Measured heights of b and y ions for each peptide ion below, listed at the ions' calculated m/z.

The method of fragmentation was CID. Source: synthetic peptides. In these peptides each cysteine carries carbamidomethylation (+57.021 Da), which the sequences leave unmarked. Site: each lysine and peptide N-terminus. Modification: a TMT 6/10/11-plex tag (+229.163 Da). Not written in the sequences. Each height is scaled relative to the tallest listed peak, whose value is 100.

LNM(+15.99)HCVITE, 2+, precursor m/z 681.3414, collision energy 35
249.108 2 y2
362.192 2 y3
371.199 2 b4^2
379.679 1 y6^2
451.215 23 b5^2
500.749 72 b6^2
557.291 100 b7^2
604.333 3 b3
607.815 16 b8^2
621.291 3 y5
741.392 8 b4
901.422 3 b5
1000.491 6 b6
1113.575 2 b7

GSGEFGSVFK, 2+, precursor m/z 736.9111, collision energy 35
287.192 7 b1
374.224 15 b2
376.276 52 y1
431.245 11 b3
523.344 89 y2
550.303 62 y8^2
560.288 100 b4
593.819 4 y9^2
622.413 26 y3
707.356 35 b5
709.445 26 y4
764.378 20 b6
766.466 56 y5
851.410 43 b7
913.534 84 y6
950.478 58 b8
1042.577 5 y7
1097.547 45 b9
1099.599 37 y8
1186.631 17 y9

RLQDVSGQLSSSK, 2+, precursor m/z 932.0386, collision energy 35
376.276 15 y1
386.271 4 b1
463.308 6 y2
499.355 3 b2
550.340 10 y3
557.314 1 b8^2
618.835 1 y10^2
627.414 7 b3
637.372 16 y4
657.372 3 b10^2
700.888 1 b11^2
742.441 100 b4
744.404 10 b12^2
750.456 9 y5
841.509 10 b5
878.514 4 y6
935.536 1 y7
985.563 4 b7
1022.568 16 y8
1113.621 7 b8
1121.636 82 y9
1226.705 6 b9
1236.663 7 y10
1313.737 1 b10
1364.722 1 y11
1400.770 1 b11
1477.806 7 y12
1487.802 6 b12

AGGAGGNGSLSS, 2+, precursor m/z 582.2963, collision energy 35
193.082 6 y2
306.166 1 y3
393.198 1 y4
415.250 4 b3
450.219 1 y5
486.287 25 b4
543.309 6 b5
564.262 100 y6
600.330 13 b6
714.373 4 b7
749.342 4 y9
771.395 7 b8
858.427 12 b9
971.511 27 b10

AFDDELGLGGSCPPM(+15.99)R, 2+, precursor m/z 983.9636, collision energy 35
301.207 6 b1
448.276 8 b2
516.260 11 y4
563.303 83 b3
580.781 2 y11^2
676.291 4 y5
678.330 100 b4
763.323 3 y6
807.372 28 b5
820.344 6 y7
877.365 18 y8
920.456 32 b6
1047.471 15 y10
1090.562 28 b8
1147.583 11 b9
1160.555 11 y11
1204.605 5 b10
1289.598 40 y12
1291.637 10 b11
1404.625 35 y13
1451.667 23 b12
1519.652 4 y14
1548.720 1 b13
1666.720 5 y15
1792.808 3 b15